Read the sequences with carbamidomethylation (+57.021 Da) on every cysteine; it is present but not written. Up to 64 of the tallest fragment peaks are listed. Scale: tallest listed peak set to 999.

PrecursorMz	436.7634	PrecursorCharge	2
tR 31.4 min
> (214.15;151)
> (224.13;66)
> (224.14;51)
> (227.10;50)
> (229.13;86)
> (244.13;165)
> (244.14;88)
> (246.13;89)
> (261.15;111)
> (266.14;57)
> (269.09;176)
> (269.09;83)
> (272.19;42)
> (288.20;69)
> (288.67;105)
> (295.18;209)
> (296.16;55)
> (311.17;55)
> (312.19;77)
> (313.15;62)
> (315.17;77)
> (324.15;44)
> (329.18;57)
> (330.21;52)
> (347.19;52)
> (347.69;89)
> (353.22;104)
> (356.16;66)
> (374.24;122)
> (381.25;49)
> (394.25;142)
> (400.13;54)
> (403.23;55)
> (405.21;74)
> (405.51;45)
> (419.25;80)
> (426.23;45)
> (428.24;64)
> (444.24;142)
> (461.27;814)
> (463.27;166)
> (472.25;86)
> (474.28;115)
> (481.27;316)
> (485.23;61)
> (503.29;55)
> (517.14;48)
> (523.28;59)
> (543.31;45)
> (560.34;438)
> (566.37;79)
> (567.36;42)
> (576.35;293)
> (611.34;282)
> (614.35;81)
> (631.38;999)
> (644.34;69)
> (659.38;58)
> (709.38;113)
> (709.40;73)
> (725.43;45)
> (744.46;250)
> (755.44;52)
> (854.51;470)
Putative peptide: QLAVSLNK - high
Mods: none | Calculated monoisotopic mass: 871.5127 Da | Explained intensity: 52% | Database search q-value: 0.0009 | Measured neutral mass: 871.512 Da
Fragment matches:
m/z 214.15: a(2)
m/z 224.14: b(2)-H2O
m/z 244.13: y(2)-NH3
m/z 261.15: y(2)
m/z 295.18: b(3)-H2O
m/z 296.16: b(3)-NH3
m/z 315.17: internal SLN
m/z 374.24: y(3)
m/z 394.25: b(4)-H2O
m/z 428.24: precursor-NH3 2+
m/z 444.24: y(4)-NH3
m/z 461.27: y(4)
m/z 481.27: b(5)-H2O
m/z 543.31: y(5)-NH3
m/z 560.34: y(5)
m/z 614.35: y(6)-NH3
m/z 631.38: y(6)
m/z 709.38: b(7)-NH3
m/z 744.46: y(7)

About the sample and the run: The sample derives from Flavobacterium johnsoniae. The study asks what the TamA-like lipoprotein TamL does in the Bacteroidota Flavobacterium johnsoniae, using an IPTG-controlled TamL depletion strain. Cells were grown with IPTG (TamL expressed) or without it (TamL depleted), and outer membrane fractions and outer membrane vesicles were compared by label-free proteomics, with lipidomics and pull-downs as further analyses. Experimental condition: medium: CYE medium. The proteins were cleaved with trypsin. Measured on timsTOF Pro.